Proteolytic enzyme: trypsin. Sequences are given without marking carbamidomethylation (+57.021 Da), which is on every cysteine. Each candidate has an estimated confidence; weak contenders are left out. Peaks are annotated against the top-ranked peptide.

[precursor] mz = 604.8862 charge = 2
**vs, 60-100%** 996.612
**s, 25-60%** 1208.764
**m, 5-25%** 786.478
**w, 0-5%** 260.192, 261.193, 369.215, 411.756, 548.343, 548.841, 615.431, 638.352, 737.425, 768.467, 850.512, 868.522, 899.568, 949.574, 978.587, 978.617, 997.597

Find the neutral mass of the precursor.
1207.758 Da, where the mass equals 2 times (m/z − 1.00728).

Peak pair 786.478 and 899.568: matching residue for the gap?
Observed difference: 113.090. Matching residue: leucine or isoleucine (L/I). Residue mass: 113.084.

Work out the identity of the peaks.
260.19 → y2+ +LK
786.48 → y7+
899.57 → y8+ +L
996.61 → y9+ +P
548.34 → y10++ +V
850.51 → b8+
949.57 → b9+ +V
768.47 → y7-H2O+
1208.76 → parent+

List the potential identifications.
LVPLGDRVVLK [99%]

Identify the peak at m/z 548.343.
Ion: y10++. m/z: 548.343. Corresponds to the last 10 residues (VPLGDRVVLK), charge 2+.

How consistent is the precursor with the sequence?
Taking 604.8899 as the calculated m/z, the error equals -6.1 ppm.

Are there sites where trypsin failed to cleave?
The peptide has 1, after R7.

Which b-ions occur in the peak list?
b8 and b9.